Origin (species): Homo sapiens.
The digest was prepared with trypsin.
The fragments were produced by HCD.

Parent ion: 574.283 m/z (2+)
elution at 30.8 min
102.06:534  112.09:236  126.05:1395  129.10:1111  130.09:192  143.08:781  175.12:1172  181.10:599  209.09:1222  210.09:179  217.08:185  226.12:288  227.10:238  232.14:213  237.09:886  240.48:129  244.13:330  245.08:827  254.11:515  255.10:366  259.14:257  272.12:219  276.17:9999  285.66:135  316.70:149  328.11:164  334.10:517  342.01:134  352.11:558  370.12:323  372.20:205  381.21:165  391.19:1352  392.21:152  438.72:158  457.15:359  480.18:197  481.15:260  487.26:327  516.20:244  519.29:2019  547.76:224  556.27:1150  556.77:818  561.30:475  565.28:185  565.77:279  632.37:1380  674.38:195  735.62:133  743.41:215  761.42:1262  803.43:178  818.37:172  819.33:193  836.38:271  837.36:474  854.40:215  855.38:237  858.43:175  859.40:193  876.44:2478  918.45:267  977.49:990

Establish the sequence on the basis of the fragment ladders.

With m/z 574.283 and charge 2+, the precursor has a neutral mass of 1146.551 Da.

The y series is read from the C-terminus and starts from water plus a proton (19.018):
y1 175.12: +156.10 = R
y2 276.17: +101.05 = T
y3 391.19: +115.02 = D
y4 519.29: +128.10 = K
y5 632.37: +113.08 = L/I
y6 761.42: +129.05 = E
y7 876.44: +115.02 = D
y8 977.49: +101.05 = T
Gap from the last y ion to MH+: 170.07 = Q with the terminal +42.01

b ions in order from the N-terminus, measured from a proton (1.007):
b2 272.12: +271.11 = possibly D + R
b4 516.20: +244.08 = possibly D + E, or M(+15.99) + P

Result: (ac)-QTDEIKDTR, 1146.552 Da (calculated). The masses do not tell L from I, so that choice is not read from the ladders.

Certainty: 99%
Peak assignments: y2+ (276.17) | y7+ (876.44) | y4+ (519.29) | y5+ (632.37) | y3+ (391.19) | y6+ (761.42) | y1+ (175.12) | y8+ (977.49) | int(DE) (245.08) | a1+ (143.08) | Imm-E (102.06) | b2-H2O+ (254.11) | b2-NH3+ (255.10) | a2+ (244.13) | b3-NH3+ (370.12) | parent-NH3++ (565.77) | y2-NH3+ (259.14) | b4+ (516.20) | b7-NH3+ (855.38) | Imm-R-NH3 (112.09) | b2+ (272.12) | y6-H2O+ (743.41) | b7-H2O+ (854.40) | y6-H2O++ (372.20) | int(TD) (217.08) | parent-H2O++ (565.28) | y7-H2O+ (858.43) | y6++ (381.21) | y7++ (438.72)